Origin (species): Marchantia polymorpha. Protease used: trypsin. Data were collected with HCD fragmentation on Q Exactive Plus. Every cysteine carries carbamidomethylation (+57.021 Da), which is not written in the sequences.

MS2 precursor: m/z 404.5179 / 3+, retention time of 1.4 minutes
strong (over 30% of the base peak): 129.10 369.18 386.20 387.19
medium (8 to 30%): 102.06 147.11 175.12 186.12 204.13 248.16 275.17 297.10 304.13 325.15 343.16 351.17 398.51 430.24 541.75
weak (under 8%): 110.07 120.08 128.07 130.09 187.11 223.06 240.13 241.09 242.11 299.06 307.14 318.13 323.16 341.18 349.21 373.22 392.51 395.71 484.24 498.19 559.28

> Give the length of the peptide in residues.
10 residues.

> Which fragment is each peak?
398.51 (precursor-H2O^3), 430.24 (y4), 175.12 (y1), 102.06 (a1), 541.75 (y9^2), 110.07 (Imm-H), 373.22 (y3), 323.16 (y8^3), 498.19 (b4-H2O), 318.13 (b5-H2O^2), 187.11 (y3^2), 484.24 (y8^2), 559.28 (y5)

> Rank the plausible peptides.
EDDRHEGPTR - 99%